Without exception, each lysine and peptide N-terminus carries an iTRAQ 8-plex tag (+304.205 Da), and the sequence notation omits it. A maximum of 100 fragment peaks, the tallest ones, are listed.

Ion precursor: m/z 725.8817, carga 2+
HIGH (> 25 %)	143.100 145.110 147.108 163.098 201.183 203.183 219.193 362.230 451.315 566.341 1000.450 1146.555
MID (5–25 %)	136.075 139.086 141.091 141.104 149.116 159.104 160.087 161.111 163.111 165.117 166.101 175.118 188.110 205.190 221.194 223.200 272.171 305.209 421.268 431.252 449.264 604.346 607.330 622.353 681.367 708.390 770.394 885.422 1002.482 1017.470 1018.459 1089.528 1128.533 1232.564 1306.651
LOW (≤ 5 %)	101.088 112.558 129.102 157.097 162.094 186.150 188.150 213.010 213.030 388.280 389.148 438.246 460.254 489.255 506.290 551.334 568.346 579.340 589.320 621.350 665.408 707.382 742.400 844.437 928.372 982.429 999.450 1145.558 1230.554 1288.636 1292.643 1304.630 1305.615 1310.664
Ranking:
1) GSGTYDDK (0.99)
Calculated mass: 1449.7561 Da; Mass error: -5.0 ppm; Intensity explained: 25%; Cleavages seen: 7 of 7; Protein's organism: Acanthochromis polyacanthus; Order taken from the database: none
Marked peaks: y1 = 451.315, y2 = 566.341, y3 = 681.367, y4 = 844.437, y7 = 1089.528, b1 = 362.230, b2 = 449.264, b3 = 506.290, b4 = 607.330, b5 = 770.394, b6 = 885.422, b7 = 1000.450, b2-H2O = 431.252, b4-H2O = 589.320, b7-H2O = 982.429, a2 = 421.268, a4 = 579.340, a5 = 742.400, immonium Y = 136.075, tag ion = 305.209

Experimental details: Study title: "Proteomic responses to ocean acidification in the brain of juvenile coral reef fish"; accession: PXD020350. Organism: Acanthochromis polyacanthus. Recorded for this sample: material: whole brain; time: juvenile, 5 weeks old; extract: protein, tryptic peptides, SCX fractionated; mixed channels: control and elevated CO2 (short-term, long-term, inter-generational) for sensitive and tolerant parental phenotypes. Protease used: trypsin. Analysis was carried out on Q Exactive HF.